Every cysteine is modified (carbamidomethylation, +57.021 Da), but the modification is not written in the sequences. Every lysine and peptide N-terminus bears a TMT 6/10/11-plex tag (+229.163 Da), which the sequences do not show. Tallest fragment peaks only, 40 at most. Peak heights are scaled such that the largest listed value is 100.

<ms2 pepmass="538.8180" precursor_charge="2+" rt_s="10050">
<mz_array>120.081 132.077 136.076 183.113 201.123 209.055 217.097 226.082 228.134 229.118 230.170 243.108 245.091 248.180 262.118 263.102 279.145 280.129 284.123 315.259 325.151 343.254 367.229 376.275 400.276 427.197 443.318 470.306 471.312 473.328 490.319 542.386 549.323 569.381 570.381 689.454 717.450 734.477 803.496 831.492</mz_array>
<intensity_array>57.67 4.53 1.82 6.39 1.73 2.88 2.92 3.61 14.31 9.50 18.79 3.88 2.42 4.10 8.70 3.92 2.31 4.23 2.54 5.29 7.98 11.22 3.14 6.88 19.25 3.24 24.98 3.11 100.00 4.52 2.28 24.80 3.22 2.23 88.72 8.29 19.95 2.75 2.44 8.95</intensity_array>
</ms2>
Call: LGAVFNQV (confident, 98%)
Calculated monoisotopic mass: 1075.6229 Da
Share of listed intensity explained: 84%
Bonds covered: 6 of 7
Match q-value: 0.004
Protein: Splicing factor 3B subunit 3 (SF3B3, Q15393)
Position in protein: 770-777
Taxon: Homo sapiens
Precursor neutral mass: 1075.621 Da
Assignments: immonium F (120.081), y2-H2O (228.134), y2-NH3 (229.118), intact tag (230.170), internal NQ (243.108), internal FN (262.118), a1 (315.259), b1 (343.254), b2 (400.276), a3 (443.318), b3 (471.312), a4 (542.386), b4 (570.381), a5 (689.454), b5 (717.450), a6 (803.496), b6 (831.492)

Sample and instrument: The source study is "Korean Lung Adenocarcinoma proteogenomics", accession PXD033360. The analysed material came from Homo sapiens. Protease used: trypsin. The spectra come from Q Exactive, and fragmentation was by HCD.